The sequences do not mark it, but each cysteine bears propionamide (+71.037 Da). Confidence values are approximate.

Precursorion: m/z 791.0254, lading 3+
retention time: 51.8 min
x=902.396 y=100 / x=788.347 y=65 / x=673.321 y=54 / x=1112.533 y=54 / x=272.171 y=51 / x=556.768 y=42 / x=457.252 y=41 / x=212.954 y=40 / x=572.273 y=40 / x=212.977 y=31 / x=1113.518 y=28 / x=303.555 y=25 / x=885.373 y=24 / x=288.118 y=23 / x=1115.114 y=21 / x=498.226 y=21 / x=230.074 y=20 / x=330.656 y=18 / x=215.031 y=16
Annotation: internal-ND 230.07, y2 272.17, b3 288.12, y4 457.25, b5-H2O 498.23, y10^2 556.77, y5 572.27, y6 673.32, y7 788.35, y8-NH3 885.37, y8 902.40, y10 1112.53
Proposed peptides:
  GTELDDGIQADSGPINDTDANPR: 0.90
Modified residues: none
Share of listed intensity explained: 75%
Bonds covered: 8 of 22

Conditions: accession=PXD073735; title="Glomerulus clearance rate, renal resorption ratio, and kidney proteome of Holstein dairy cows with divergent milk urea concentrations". Species: Bos taurus. Recorded for this sample: strain: German Holstein; material: kidney cortex and medulla; medium: total mixed ration, 15% crude protein. Proteolysis was carried out with trypsin. Mass spectrometer used: Q Exactive HF.